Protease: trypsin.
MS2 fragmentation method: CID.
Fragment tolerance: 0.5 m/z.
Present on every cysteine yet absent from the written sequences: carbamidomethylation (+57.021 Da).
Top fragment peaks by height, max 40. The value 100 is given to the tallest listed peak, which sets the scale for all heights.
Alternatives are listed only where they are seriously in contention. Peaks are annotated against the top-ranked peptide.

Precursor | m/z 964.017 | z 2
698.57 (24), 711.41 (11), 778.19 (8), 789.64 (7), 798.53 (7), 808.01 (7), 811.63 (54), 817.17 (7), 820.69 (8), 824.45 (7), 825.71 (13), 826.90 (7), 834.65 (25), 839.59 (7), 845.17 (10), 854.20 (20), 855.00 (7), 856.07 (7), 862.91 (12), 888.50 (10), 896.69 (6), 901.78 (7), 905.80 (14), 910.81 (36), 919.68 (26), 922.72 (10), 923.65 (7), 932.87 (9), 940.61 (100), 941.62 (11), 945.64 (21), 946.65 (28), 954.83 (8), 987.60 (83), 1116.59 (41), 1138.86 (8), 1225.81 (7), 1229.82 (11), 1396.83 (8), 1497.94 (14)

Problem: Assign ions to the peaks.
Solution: 789.64 (y9); 987.60 (y11 +PT); 1116.59 (y12 +E); 1229.82 (y13 +I); 698.57 (b7); 811.63 (b8 +I); 940.61 (b9 +E); 1138.86 (b11 +PT); 1225.81 (b12 +S); 1396.83 (b14 +GN); 1497.94 (b15 +T); 778.19 (b16++ +G); 919.68 (b19++ +IGL); 922.72 (b9-H2O); 910.81 (b19-H2O++); 941.62 (b9 isotope)

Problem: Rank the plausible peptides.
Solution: LKAGNTIIEPTSGNTGIGLA
Probability: 0.90
Runners-up: nothing close